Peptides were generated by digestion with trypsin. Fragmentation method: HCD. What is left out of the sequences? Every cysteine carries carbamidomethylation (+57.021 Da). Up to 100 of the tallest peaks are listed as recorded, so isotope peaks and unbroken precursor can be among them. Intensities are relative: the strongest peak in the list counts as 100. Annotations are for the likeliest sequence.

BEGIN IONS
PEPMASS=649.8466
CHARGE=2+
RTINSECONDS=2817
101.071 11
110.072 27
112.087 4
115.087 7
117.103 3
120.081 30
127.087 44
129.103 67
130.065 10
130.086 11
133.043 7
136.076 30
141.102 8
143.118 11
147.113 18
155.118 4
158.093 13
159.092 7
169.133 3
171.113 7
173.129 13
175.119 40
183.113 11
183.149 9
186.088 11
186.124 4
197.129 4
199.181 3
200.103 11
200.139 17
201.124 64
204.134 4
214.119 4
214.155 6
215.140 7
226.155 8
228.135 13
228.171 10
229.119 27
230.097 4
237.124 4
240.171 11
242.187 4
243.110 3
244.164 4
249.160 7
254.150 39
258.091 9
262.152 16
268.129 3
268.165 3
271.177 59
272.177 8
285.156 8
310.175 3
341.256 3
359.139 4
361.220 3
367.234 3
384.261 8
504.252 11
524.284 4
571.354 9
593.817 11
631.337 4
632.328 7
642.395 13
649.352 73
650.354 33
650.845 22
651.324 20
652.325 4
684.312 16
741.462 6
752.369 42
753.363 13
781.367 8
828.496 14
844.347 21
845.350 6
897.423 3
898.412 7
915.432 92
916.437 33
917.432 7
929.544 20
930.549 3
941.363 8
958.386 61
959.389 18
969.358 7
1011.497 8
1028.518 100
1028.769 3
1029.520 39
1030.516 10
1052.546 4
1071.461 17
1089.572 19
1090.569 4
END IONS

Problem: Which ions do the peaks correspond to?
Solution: y1 +R (175.119); y2 +S (262.152); y4 +NQ (504.252); y6 +TF (752.369); y7 +Y (915.432); y8 +I (1028.518); b2 +[+43.0058]-VK (271.177); b3 +I (384.261); y1-NH3 (158.093); y7-H2O (897.423); y7-NH3 (898.412); y8-NH3 (1011.497); b2-NH3 (254.150); b3-NH3 (367.234); a1 (115.087); imm(Q) (101.071); imm(R-NH3) (112.087); imm(F) (120.081); imm(Y) (136.076); b2 13C (272.177); y7 13C (916.437); y8 13C (1029.520); y8 13C2 (1030.516)

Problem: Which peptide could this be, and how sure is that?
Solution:
1. [+43.0058]-VKIYTFNQSR, 0.99
Probably mixed in: DLINCCYVSR (2+, m/z 650.30): b2 (229.119); y3 (361.220); y4 (524.284); y5 (684.312); y6 (844.347); y7 (958.386)